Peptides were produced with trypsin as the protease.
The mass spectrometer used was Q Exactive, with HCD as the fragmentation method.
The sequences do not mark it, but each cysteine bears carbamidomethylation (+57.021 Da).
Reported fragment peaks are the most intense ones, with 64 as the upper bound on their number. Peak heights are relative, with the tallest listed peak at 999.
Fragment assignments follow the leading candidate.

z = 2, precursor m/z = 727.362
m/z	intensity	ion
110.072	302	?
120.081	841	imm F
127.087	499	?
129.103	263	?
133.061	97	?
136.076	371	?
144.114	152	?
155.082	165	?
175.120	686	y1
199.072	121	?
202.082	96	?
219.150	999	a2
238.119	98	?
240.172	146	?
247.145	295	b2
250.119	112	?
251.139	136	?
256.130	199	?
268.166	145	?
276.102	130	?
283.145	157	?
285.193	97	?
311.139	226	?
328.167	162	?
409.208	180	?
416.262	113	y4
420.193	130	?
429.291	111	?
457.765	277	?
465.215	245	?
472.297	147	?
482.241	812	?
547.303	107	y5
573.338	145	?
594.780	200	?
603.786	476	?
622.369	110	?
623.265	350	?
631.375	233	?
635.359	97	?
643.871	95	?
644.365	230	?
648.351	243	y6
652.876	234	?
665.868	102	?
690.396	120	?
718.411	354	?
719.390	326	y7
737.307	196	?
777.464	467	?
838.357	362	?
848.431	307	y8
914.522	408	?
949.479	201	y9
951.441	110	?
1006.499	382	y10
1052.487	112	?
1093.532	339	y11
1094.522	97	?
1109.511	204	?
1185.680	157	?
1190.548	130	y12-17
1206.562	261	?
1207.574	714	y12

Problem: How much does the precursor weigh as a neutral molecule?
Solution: The m/z less the proton mass (1.00728), all multiplied by 2, is 1452.709 Da.

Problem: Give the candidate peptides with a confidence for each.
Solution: FVNSGTEATMGAIR - secure, 99%

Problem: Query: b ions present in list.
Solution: b2.

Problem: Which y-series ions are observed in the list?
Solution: y1, y4, y5, y6, y7, y8, y9, y10, y11 and y12.

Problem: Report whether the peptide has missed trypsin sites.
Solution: No site was missed.

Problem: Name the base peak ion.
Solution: For m/z 219.150, the assignment is a2: the first 2 residues (FV), charge 1+, minus CO.